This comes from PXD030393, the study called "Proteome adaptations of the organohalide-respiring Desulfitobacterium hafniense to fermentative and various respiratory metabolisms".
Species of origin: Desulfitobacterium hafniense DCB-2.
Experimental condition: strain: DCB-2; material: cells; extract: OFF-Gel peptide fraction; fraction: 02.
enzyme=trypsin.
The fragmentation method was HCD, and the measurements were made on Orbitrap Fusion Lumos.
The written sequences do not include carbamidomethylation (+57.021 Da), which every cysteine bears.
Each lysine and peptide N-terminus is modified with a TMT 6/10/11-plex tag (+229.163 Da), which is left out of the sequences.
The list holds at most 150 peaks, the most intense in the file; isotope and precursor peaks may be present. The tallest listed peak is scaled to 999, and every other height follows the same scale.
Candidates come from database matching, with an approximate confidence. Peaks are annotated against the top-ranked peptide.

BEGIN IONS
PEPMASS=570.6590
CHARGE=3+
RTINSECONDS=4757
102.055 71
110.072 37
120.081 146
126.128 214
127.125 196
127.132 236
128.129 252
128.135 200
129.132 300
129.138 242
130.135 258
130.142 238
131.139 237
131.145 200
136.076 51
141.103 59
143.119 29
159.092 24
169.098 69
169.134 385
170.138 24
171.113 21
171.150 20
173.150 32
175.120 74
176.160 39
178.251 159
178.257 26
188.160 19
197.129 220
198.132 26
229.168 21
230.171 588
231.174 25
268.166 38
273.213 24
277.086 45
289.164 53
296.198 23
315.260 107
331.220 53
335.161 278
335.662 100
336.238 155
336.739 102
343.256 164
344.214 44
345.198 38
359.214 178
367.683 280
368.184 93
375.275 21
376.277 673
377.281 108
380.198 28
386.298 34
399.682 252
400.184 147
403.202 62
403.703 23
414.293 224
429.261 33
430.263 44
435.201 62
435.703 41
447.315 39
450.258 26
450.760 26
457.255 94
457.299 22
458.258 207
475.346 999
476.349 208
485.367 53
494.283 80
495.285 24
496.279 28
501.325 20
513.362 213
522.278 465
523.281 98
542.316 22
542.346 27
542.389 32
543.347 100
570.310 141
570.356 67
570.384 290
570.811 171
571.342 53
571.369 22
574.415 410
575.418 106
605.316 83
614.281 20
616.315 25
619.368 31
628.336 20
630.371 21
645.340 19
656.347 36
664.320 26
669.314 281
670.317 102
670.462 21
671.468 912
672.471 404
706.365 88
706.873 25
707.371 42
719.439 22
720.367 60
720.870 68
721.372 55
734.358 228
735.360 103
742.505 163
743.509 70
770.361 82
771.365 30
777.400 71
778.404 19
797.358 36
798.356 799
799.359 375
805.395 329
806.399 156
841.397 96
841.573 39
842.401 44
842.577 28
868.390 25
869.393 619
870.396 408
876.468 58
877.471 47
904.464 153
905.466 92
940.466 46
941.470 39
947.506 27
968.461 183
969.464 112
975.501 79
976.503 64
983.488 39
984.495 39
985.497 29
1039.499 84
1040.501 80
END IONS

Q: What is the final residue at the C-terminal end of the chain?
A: Lysine, i.e. K.

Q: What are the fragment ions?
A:
y1 +K 376.277
y2 +V 475.346
y3 +V 574.415
y4 +P 671.468
y4++ 336.238
y5 +A 742.505
y6 +V 841.573
b1 +E 359.214
b2 +Y 522.278
b3 +M[Oxidation] 669.314
b4 +E 798.356
b5 +A 869.393
b6 +V 968.461
b7 +A 1039.499
b3-CH4SO 605.316
b4-CH4SO 734.358
b5-CH4SO 805.395
b6-CH4SO 904.464
b7-CH4SO 975.501
a1 331.220
a2 494.283
a4 770.361
a5 841.397
a6 940.466
internal AP-CO 141.103
internal AV-CO 143.119
internal AP 169.098
internal PV-CO 169.134
internal AV 171.113
internal PV 197.129
internal VAP 268.166
internal M[Oxidation]E 277.086
internal PVV 296.198
immonium E 102.055
immonium Y 136.076
intact tag 230.171
tag reporter 126.128
tag reporter 127.125
tag reporter 127.132
tag reporter 128.129
tag reporter 128.135
tag reporter 129.132
tag reporter 129.138
tag reporter 130.135
tag reporter 130.142
tag reporter 131.139
tag reporter 131.145
internal PV-CO isotope 170.138
internal PV isotope 198.132
intact tag isotope 231.174
y4++ isotope 336.739
y1 isotope 377.281
y2 isotope 476.349
a2 isotope 495.285
b2 isotope 523.281
y3 isotope 575.418
b3 isotope 670.317
y4 isotope 672.471
b4-CH4SO isotope 735.360
y5 isotope 743.509
a4 isotope 771.365
b4 isotope 799.359
b5-CH4SO isotope 806.399
a5 isotope 842.401
y6 isotope 842.577
b5 isotope 870.396
b6-CH4SO isotope 905.466
a6 isotope 941.470
b6 isotope 969.464
b7-CH4SO isotope 976.503
b7 isotope 1040.501

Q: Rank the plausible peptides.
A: EYM[Oxidation]EAVAPVVK (near certain)

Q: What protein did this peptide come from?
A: 4-hydroxy-2-oxovalerate aldolase (Dhaf_1245, B8G187), residues 66 to 76.

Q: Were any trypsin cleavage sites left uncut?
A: It has none.